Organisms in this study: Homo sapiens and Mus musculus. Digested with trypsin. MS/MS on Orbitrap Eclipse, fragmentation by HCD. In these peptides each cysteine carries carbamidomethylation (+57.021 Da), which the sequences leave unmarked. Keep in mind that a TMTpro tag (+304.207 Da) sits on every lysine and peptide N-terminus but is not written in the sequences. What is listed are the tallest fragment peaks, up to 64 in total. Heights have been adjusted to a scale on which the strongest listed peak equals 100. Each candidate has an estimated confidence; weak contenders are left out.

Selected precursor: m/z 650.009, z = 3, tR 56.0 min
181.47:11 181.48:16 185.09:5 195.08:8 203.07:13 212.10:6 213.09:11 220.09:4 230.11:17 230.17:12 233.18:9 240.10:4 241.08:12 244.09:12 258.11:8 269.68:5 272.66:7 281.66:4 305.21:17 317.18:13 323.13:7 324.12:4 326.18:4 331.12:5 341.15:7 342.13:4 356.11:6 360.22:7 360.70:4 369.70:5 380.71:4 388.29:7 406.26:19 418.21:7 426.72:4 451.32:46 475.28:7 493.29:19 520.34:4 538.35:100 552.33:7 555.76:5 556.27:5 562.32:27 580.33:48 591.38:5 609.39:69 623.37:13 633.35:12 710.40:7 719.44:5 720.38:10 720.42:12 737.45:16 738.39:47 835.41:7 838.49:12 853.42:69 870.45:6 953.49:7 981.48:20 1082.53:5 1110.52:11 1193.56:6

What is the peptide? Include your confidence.
TSSASDQETQASK (secure, 99%)

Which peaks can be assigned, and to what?
451.32 y1
538.35 y2
269.68 y2^2+
609.39 y3
737.45 y4
838.49 y5
406.26 b1
493.29 b2
580.33 b3
738.39 b5
853.42 b6
981.48 b7
1110.52 b8
520.34 y2-H2O
591.38 y3-H2O
719.44 y4-H2O
720.42 y4-NH3
360.22 y4-H2O^2+
475.28 b2-H2O
562.32 b3-H2O
633.35 b4-H2O
720.38 b5-H2O
835.41 b6-H2O
1193.56 b9-H2O
552.33 a3
710.40 a5
953.49 a7
1082.53 a8
203.07 internal SD
212.10 internal TQ-H2O
230.11 internal TQ
240.10 internal QE-H2O
244.09 internal DQ
258.11 internal QE
331.12 internal SDQ
305.21 intact tag

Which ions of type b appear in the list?
b1, b2, b3, b5, b6, b7 and b8.

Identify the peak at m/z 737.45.
Peak at m/z 737.45, assigned y4: the last 4 residues (QASK), charge 1+.

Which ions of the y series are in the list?
y1, y2, y3, y4 and y5.

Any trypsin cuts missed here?
Count: 0.